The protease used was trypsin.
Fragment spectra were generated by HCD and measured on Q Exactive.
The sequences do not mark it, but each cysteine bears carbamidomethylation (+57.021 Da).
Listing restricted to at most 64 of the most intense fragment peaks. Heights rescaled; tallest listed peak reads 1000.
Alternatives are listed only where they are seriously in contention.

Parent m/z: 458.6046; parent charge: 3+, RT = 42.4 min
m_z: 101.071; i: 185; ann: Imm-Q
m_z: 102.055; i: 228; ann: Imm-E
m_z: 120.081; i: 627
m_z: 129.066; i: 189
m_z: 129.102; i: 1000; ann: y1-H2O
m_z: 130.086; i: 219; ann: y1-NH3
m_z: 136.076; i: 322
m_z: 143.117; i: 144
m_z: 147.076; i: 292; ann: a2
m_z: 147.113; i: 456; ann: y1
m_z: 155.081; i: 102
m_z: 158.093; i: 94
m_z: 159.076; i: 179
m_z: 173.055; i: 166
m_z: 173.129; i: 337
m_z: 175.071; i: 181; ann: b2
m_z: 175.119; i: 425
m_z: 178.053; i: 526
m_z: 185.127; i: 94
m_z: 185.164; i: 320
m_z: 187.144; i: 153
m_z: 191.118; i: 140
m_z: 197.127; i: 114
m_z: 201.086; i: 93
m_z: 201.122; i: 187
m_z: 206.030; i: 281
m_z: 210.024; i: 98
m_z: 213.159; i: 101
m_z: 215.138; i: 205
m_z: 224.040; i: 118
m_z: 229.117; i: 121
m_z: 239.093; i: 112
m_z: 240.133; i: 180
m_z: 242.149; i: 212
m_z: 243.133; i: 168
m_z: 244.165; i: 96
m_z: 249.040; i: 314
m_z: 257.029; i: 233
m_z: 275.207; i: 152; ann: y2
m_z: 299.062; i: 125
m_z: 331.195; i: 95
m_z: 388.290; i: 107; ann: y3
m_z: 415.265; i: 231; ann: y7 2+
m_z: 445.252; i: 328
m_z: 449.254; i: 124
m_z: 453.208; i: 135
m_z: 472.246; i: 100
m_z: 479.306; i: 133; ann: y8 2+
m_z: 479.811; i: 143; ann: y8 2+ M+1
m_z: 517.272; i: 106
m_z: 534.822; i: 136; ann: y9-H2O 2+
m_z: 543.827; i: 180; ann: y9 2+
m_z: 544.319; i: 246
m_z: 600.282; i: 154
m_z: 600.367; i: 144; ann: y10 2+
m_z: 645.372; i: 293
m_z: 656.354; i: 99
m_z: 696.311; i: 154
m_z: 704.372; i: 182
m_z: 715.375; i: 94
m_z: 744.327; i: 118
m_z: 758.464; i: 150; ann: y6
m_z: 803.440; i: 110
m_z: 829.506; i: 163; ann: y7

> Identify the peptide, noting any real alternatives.
SSIEKAELQIKK
Probability correct: 0.99
Other candidates: none

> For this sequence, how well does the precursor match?
Referenced to the computed m/z of 458.6048, the error is -0.4 ppm.

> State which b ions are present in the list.
b2.